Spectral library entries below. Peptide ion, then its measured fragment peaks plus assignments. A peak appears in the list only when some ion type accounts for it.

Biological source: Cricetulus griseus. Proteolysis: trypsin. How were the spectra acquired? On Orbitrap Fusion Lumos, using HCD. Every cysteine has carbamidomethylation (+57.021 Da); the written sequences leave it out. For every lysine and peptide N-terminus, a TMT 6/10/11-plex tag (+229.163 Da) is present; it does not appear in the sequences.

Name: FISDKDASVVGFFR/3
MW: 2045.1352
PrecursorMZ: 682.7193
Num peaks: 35
120.0811 41 imm F
158.0928 11 y1-NH3
175.1194 44 y1
230.1708 94 whole tag
305.1617 26 y2-NH3
322.1883 8 y2
349.2451 25 a1
377.2400 53 b1
452.2306 7 y3-NH3
462.3290 9 a2
490.3246 24 b2
509.2529 8 y4-NH3
525.3261 6 b5++
526.2795 17 y4
577.3564 9 b3
582.8387 62 b6++
618.3571 18 b7++
625.3472 17 y5
652.8683 21 b8-H2O++
661.8734 74 b8++
676.7177 9 p-H2O+++
677.8895 62 y10++
692.3834 52 b4
702.4020 11 b9-H2O++
711.4077 46 b9++
724.4160 9 y6
735.4031 7 y11++
760.9420 21 b10++
778.9193 27 y12++
789.4528 53 b11++
811.4489 17 y7
835.4618 29 y13++
862.9877 8 b12++
882.4858 100 y8
997.5128 17 y9
Reliability: confident, 99%